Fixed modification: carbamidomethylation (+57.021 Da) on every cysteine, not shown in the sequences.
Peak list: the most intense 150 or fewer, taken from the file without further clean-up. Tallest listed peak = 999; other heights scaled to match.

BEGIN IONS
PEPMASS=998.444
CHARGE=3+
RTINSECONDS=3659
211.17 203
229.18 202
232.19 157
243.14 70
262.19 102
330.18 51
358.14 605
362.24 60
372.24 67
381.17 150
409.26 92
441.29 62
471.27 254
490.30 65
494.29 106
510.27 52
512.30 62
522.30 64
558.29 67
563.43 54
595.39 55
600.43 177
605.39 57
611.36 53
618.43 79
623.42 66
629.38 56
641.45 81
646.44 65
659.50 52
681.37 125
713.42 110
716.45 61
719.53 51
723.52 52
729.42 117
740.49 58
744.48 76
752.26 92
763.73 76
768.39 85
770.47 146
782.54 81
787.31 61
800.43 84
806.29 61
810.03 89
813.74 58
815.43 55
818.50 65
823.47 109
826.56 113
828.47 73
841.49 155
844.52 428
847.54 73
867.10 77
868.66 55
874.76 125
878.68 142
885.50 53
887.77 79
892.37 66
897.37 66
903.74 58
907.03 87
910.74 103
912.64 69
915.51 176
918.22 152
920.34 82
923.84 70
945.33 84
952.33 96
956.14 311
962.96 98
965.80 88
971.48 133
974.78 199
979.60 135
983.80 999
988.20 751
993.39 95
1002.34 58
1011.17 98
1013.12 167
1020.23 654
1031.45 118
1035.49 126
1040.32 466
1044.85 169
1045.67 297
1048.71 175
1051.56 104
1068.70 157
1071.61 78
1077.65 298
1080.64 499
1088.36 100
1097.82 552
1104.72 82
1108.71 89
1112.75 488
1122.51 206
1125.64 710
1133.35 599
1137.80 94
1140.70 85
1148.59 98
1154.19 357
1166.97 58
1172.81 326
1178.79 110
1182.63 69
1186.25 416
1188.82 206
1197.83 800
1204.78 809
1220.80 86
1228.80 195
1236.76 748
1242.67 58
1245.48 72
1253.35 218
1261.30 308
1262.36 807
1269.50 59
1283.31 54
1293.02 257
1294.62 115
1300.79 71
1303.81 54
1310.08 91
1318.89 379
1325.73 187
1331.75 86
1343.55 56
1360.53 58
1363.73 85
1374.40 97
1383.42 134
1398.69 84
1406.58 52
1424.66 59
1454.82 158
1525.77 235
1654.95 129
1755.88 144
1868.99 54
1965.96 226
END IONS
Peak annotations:
232.19  y2
719.53  y7
1051.56  y10
713.42  y13++
907.03  y17++
971.48  y18++
1020.23  y19++
1112.75  y21++
1186.25  y22++
1236.76  y23++
1293.02  y24++
979.60  y27+++
262.19  b3
409.26  b4
522.30  b5
623.42  b6
770.47  b7
841.49  b8
330.18  y3-NH3
815.43  y8-H2O
823.47  b8-H2O
1035.49  b10-NH3
381.17  a4
494.29  a5
Best candidate: GFGFITFANPENASDAM(ox)RAM(ox)NGESVDGR
Probability correct: 0.90
Formula: C125H189N37O45S2; Theoretical neutral mass: 2992.3080 Da; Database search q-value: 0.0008; Organism: Pogona vitticeps; Precursor neutral mass: 2992.310 Da; Order taken from the database: F2-G3, N12-D15, A16-R18, A19-N21, G22-D26, G27-R28

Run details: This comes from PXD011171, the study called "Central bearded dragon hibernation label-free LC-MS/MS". The sample was taken from Pogona vitticeps. The proteins underwent trypsin digestion. The instrument used was Orbitrap Fusion Lumos. The fragment scans are low resolution (about ±0.5 m/z).